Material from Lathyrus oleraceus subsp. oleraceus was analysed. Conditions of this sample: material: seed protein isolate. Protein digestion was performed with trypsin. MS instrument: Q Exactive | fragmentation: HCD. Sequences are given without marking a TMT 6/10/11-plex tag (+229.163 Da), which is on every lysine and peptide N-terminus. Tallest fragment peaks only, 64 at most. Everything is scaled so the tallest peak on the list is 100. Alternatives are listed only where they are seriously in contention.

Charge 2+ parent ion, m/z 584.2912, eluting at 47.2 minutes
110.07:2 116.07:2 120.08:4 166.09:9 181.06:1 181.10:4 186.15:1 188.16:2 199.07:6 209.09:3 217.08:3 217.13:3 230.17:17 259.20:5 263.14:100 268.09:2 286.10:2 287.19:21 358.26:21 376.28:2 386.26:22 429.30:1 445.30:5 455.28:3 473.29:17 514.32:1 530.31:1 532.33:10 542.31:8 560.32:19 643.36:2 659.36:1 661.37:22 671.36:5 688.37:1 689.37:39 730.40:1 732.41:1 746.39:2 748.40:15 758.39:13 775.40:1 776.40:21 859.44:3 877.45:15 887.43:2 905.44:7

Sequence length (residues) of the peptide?
9 residues.

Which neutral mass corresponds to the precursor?
1166.568 Da, found by subtracting 1.00728 from the m/z and multiplying the difference by 2.

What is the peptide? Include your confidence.
GVSSESEPF, 99%

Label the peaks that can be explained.
120.08 [Imm-F], 166.09 [y1], 199.07 [SE-H2O internal], 217.08 [SE internal], 230.17 [intact tag], 259.20 [a1], 263.14 [y2], 287.19 [b1], 358.26 [a2], 386.26 [b2], 445.30 [a3], 455.28 [b3-H2O], 473.29 [b3], 532.33 [a4], 542.31 [b4-H2O], 560.32 [b4], 661.37 [a5], 671.36 [b5-H2O], 689.37 [b5], 748.40 [a6], 758.39 [b6-H2O], 776.40 [b6], 877.45 [a7], 887.43 [b7-H2O], 905.44 [b7]

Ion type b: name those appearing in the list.
b1, b2, b3, b4, b5, b6 and b7.

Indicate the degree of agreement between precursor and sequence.
The calculated m/z equals 584.2902; accordingly, the error equals +1.7 ppm.

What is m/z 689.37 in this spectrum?
Assignment for m/z 689.37: b5, i.e. the first 5 residues (GVSSE), charge 1+.

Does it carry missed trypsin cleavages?
The peptide contains none.